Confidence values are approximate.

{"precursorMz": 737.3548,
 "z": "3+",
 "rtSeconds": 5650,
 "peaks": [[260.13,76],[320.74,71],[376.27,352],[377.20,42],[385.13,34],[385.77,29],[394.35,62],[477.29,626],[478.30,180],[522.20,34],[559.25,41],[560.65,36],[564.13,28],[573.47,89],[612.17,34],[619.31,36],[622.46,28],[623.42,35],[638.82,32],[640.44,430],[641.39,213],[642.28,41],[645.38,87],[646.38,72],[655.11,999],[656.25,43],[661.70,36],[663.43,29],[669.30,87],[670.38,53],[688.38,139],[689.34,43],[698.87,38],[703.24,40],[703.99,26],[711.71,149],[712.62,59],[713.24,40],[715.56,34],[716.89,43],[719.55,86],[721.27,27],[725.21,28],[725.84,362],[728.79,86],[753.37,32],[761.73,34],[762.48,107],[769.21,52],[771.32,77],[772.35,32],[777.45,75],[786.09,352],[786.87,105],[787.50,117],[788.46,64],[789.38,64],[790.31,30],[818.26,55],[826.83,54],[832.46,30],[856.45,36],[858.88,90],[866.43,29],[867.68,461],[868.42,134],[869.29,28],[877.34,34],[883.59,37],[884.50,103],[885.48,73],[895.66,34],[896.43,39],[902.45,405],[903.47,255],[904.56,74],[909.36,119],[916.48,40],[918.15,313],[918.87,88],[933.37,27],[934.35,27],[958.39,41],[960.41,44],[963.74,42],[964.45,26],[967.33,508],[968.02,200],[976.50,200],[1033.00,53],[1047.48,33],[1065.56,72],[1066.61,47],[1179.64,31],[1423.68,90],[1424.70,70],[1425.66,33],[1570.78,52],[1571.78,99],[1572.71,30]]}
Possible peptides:
* VC[+57.0215]PTTETIYNDEFYTK[+229.1629] (firm, 99%)
Mods: carbamidomethylation on C2 and a TMT 6/10/11-plex tag on K16; Calculated monoisotopic mass: 2209.0452 Da; Share of listed intensity explained: 60%; Cleavages seen: 12 of 15; Protein: Ubiquitin-like modifier-activating enzyme 6 (UBA6, A0AVT1); Precursor neutral mass: 2209.043 Da
Fragment assignments: 260.13 -> b2 | 320.74 -> y3(2+) | 376.27 -> y1 | 377.20 -> y1+i | 477.29 -> y2 | 478.30 -> y2+i | 559.25 -> b5 | 573.47 -> y7(2+) | 622.46 -> y3-H2O | 623.42 -> y3-NH3 | 640.44 -> y3 | 641.39 -> y3+i | 655.11 -> y8(2+) | 688.38 -> b6 | 689.34 -> b6+i | 711.71 -> y9(2+) | 771.32 -> b7-H2O | 772.35 -> b7-H2O+i | 786.09 -> b13(2+) | 787.50 -> y4 | 788.46 -> y4+i | 867.68 -> b14(2+) | 868.42 -> y12-NH3(2+) or y12-H2O(2+) | 884.50 -> b8-H2O | 885.48 -> b8-H2O+i | 902.45 -> b8 | 903.47 -> b8+i | 916.48 -> y5 | 918.15 -> b15(2+) | 1065.56 -> b9 | 1066.61 -> b9+i | 1179.64 -> b10 | 1423.68 -> b12 | 1424.70 -> b12+i | 1570.78 -> b13

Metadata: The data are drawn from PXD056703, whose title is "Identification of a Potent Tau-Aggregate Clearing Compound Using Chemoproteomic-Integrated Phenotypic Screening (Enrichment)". The sample under study is from Homo sapiens. Chemoproteomic target identification for a tau-aggregate clearing compound: SH-SY5Y cells were treated with photoaffinity/alkyne probe compounds with or without excess competitor compound, and probe-labelled proteins were enriched and quantified by TMT multiplexing. The study aims to find the protein targets (e.g. ER thioredoxin-domain proteins) that mediate tau aggregate clearance. Conditions of this sample: strain: SH-SY5Y; material: cell lysate; extract: streptavidin enrichment of probe-labelled proteins. The protease used was trypsin. Setup: Orbitrap Fusion Lumos, CID. Fragment masses are of low resolution, good to about 0.5 m/z.